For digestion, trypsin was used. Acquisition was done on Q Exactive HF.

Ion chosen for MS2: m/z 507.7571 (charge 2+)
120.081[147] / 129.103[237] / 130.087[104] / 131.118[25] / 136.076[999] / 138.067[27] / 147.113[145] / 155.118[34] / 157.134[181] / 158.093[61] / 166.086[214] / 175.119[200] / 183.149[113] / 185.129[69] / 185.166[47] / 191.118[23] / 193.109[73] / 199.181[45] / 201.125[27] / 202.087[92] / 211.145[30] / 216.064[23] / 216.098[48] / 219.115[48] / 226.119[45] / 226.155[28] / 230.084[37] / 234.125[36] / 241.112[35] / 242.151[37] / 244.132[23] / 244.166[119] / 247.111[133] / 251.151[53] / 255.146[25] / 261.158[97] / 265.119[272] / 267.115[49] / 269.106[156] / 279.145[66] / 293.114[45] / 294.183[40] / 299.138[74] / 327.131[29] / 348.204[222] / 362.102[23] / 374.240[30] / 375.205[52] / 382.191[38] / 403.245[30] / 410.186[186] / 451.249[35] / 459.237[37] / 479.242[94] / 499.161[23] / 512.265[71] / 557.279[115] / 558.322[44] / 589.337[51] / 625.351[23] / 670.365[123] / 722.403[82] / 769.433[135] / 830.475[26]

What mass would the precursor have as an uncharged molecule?
That works out to 1013.500 Da: (m/z − 1.00728) × 2.

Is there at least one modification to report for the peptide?
No, none to report.

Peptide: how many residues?
Number of residues: 8.

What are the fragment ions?
147.11 (y1) | 244.17 (y2) | 375.21 (y3) | 512.27 (y4) | 625.35 (y5) | 722.40 (y6) | 293.11 (b2) | 129.10 (y1-18) | 130.09 (y1-17) | 226.16 (y2-18) | 265.12 (a2) | 348.20 (internal PIH) | 382.19 (internal IHM) | 479.24 (internal PIHM) | 136.08 (Y immonium)

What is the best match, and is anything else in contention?
1. YEPIHMPK, probability 99%

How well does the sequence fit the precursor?
The computed m/z is 507.7575; the error is therefore -0.8 ppm.

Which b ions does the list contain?
b2.